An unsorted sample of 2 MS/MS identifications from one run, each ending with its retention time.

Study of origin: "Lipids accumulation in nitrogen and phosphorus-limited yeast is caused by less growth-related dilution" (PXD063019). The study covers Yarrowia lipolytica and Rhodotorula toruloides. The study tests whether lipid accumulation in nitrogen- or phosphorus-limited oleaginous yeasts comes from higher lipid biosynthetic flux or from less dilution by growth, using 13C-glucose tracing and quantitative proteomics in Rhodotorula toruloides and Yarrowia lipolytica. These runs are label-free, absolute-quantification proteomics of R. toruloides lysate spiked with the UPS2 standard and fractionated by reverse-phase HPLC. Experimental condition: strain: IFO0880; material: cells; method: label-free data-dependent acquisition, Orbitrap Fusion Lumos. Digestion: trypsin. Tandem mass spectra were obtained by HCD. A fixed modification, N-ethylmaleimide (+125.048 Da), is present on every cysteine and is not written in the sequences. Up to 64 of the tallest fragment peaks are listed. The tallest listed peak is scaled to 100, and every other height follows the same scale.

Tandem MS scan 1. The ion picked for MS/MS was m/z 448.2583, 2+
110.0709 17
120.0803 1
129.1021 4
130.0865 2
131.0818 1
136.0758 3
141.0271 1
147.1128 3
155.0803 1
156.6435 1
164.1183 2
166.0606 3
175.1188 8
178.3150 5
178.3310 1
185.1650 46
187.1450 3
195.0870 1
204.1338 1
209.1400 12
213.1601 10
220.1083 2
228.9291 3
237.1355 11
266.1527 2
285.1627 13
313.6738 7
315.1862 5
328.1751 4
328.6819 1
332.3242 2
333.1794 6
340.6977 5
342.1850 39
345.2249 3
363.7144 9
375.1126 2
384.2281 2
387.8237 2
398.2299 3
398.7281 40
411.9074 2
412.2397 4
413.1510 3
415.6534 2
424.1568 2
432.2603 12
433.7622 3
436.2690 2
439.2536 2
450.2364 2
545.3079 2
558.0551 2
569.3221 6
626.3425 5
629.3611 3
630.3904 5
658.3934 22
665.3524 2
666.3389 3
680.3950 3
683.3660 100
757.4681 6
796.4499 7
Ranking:
1. VIGGHSVAR (prob. 99%)
Ions assigned: immonium H (110.0709) | y1 (175.1188) | a2 (185.1650) | int GH (195.0870) | b2 (213.1601) | y5^2+ (285.1627) | y6^2+ (313.6738) | y7-H2O^2+ (333.1794) | y7^2+ (342.1850) | y3 (345.2249) | y8^2+ (398.7281) | y4 (432.2603) | prec-H2O^2+ (439.2536) | y5 (569.3221) | y6 (626.3425) | y7-H2O (665.3524) | y7-NH3 (666.3389) | y7 (683.3660) | y8 (796.4499)
Retention time: 28.6 min

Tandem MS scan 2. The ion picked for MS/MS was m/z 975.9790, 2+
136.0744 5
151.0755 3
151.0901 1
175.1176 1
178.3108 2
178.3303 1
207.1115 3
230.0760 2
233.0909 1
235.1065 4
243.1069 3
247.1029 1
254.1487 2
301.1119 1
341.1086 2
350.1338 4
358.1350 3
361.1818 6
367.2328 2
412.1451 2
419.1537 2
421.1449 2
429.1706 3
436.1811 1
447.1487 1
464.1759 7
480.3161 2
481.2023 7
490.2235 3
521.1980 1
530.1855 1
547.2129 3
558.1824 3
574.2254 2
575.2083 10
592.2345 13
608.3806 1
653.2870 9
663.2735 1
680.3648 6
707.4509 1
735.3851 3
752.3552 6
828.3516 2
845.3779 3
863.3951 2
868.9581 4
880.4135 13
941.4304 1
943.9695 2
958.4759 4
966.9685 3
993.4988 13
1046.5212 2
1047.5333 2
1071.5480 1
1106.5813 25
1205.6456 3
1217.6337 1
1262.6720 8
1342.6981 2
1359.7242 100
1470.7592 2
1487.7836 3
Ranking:
1. YADNQPGVLIQVYEGER (prob. 99%)
Ions assigned: immonium Y (136.0744) | y1 (175.1176) | a2 (207.1115) | int DN (230.0760) | b2 (235.1065) | int NQ (243.1069) | int PGV (254.1487) | int ADN (301.1119) | b3 (350.1338) | int DNQ (358.1350) | y3 (361.1818) | int PGVL (367.2328) | int ADNQ (429.1706) | a4 (436.1811) | b4-NH3 (447.1487) | b4 (464.1759) | int PGVLI (480.3161) | y4 (490.2235) | b5-H2O (574.2254) | b5-NH3 (575.2083) | b5 (592.2345) | y5 (653.2870) | y12^2+ (680.3648) | y13-H2O^2+ (735.3851) | y6 (752.3552) | b8-NH3 (828.3516) | b8 (845.3779) | y7-NH3 (863.3951) | y7 (880.4135) | b9-NH3 (941.4304) | prec-H2O^2+ (966.9685) | y8 (993.4988) | b10 (1071.5480) | y9 (1106.5813) | y10 (1205.6456) | y11 (1262.6720) | y12-NH3 (1342.6981) | y12 (1359.7242) | y13-NH3 (1470.7592) | y13 (1487.7836)
Retention time: 66.3 min